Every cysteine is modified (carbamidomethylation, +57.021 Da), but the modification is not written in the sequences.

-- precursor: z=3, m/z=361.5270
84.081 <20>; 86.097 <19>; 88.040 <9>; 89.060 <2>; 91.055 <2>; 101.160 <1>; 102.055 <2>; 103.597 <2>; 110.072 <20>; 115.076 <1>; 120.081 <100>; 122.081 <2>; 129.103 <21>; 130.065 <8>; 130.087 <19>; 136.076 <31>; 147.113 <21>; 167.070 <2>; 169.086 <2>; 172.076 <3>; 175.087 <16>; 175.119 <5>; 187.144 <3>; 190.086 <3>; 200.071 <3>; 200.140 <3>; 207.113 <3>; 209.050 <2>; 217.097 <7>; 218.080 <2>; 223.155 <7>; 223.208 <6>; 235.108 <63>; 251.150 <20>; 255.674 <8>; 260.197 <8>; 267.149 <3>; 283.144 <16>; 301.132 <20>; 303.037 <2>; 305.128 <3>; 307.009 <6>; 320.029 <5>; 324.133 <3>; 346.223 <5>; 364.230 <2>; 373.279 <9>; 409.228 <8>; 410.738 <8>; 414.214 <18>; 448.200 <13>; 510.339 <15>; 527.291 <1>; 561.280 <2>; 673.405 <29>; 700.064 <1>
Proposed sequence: DFFYHLLK (confident, 99%)
Modifications: none
Mass error: -0.5 ppm
Bonds covered: 6 of 7
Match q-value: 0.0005
Protein's organism: Verticillium dahliae
Neutral mass: 1081.559 Da
Residues whose order the peaks leave open: D1-F2
Peak identities:
84.081 <20> = Imm-K-17; 86.097 <19> = Imm-L/I; 88.040 <9> = a_1; 89.060 <2> = unassigned; 91.055 <2> = unassigned; 101.160 <1> = unassigned; 102.055 <2> = unassigned; 103.597 <2> = unassigned; 110.072 <20> = Imm-H; 115.076 <1> = unassigned; 120.081 <100> = Imm-F; 122.081 <2> = unassigned; 129.103 <21> = y_1-18; 130.065 <8> = unassigned; 130.087 <19> = y_1-17; 136.076 <31> = Imm-Y; 147.113 <21> = y_1; 167.070 <2> = unassigned; 169.086 <2> = unassigned; 172.076 <3> = unassigned; 175.087 <16> = unassigned; 175.119 <5> = unassigned; 187.144 <3> = y_3^2; 190.086 <3> = unassigned; 200.071 <3> = unassigned; 200.140 <3> = unassigned; 207.113 <3> = unassigned; 209.050 <2> = unassigned; 217.097 <7> = unassigned; 218.080 <2> = unassigned; 223.155 <7> = int(HL-28); 223.208 <6> = unassigned; 235.108 <63> = a_2; 251.150 <20> = int(HL); 255.674 <8> = y_4^2; 260.197 <8> = y_2; 267.149 <3> = unassigned; 283.144 <16> = unassigned; 301.132 <20> = int(YH); 303.037 <2> = unassigned; 305.128 <3> = unassigned; 307.009 <6> = unassigned; 320.029 <5> = unassigned; 324.133 <3> = unassigned; 346.223 <5> = unassigned; 364.230 <2> = unassigned; 373.279 <9> = y_3; 409.228 <8> = unassigned; 410.738 <8> = y_6^2; 414.214 <18> = int(YHL); 448.200 <13> = int(FYH); 510.339 <15> = y_4; 527.291 <1> = unassigned; 561.280 <2> = int(FYHL); 673.405 <29> = y_5; 700.064 <1> = unassigned

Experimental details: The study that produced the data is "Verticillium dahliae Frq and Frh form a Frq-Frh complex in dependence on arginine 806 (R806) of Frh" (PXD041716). Sample from Verticillium dahliae JR2. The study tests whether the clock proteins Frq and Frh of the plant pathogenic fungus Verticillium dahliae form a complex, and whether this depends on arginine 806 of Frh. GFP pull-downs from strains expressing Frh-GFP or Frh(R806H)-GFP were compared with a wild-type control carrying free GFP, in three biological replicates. Recorded for this sample: strain: JR2; material: mycelium; medium: simulated xylem medium; time: 2 days; extract: GFP pull-down eluate. Digestion was done with trypsin. The mass spectrometer used for acquisition was Q Exactive HF. Peaks come from MaxQuant's processed lists, in which most multiply charged fragments are given as 1+.